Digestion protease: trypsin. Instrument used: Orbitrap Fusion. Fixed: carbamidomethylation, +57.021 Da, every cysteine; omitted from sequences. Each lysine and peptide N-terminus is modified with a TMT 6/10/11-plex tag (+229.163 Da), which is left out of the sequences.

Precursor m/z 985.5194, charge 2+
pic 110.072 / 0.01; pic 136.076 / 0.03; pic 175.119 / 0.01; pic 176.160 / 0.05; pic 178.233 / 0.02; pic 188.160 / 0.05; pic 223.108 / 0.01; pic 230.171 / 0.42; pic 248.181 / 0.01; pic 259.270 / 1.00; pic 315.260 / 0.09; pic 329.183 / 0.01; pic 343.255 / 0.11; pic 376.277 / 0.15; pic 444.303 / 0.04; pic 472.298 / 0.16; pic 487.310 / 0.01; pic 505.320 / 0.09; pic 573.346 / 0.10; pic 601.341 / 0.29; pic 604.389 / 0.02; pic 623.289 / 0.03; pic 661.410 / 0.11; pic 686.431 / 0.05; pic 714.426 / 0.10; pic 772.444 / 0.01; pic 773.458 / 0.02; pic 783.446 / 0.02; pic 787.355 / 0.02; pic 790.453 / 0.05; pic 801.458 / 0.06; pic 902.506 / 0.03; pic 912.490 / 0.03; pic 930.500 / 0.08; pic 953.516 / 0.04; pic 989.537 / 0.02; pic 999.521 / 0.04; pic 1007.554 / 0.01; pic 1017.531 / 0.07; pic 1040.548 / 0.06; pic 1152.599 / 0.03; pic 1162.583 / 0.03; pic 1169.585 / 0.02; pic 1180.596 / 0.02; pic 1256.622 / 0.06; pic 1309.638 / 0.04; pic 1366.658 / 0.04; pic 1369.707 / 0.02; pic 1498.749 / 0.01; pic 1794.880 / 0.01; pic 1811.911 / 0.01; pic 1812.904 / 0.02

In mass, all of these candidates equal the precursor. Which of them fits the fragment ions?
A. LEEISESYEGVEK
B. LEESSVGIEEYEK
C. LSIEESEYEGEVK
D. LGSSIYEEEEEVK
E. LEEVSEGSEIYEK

Result: A, LEEISESYEGVEK.

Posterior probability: 0.99
Ion assignments: 136.076 = Y immonium | 230.171 = tag ion | 315.260 = a1 | 343.255 = b1 | 376.277 = y1 | 444.303 = a2 | 472.298 = b2 | 487.310 = y2-18 | 505.320 = y2 | 573.346 = a3 | 601.341 = b3 | 604.389 = y3 | 661.410 = y4 | 686.431 = a4 | 714.426 = b4 | 772.444 = y5-18 | 773.458 = a5 | 783.446 = b5-18 | 790.453 = y5 | 801.458 = b5 | 902.506 = a6 | 912.490 = b6-18 | 930.500 = b6 | 953.516 = y6 | 989.537 = a7 | 999.521 = b7-18 | 1017.531 = b7 | 1040.548 = y7 | 1152.599 = a8 | 1162.583 = b8-18 | 1169.585 = y8 | 1180.596 = b8 | 1256.622 = y9 | 1309.638 = b9 | 1366.658 = b10 | 1369.707 = y10 | 1498.749 = y11